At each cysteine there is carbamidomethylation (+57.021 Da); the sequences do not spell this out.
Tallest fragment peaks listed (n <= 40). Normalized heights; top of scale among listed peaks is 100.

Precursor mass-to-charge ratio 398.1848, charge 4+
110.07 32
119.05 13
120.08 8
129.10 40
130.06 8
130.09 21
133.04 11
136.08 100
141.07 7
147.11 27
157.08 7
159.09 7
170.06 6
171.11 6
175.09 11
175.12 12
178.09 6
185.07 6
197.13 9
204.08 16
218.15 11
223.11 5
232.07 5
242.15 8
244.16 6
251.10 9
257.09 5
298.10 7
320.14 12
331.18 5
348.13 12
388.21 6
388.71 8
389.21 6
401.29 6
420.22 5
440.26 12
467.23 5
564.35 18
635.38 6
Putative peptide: YSGVCHTDLHAW[Oxidation]K
Confidence: long shot, 30%
Precursor neutral mass: 1588.710 Da
Explained peaks: 147.11: y1 | 420.22: y3 | 251.10: b2 | 129.10: y1-H2O | 130.09: y1-NH3 | 331.18: y2-H2O | 223.11: a2 | 298.10: internal CH | 110.07: Imm-H | 133.04: Imm-C(cam) | 136.08: Imm-Y | 159.09: Imm-W

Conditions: Sample from Saccharomycopsis capsularis. Sample details: strain: NRRL Y-17639; genotype: tRNA-Leu(CAG) deletion; material: cells; medium: YPD agar; time: 3 days vegetative growth. Enzyme used for proteolysis: trypsin. Instrument: Q Exactive (fragmentation by HCD).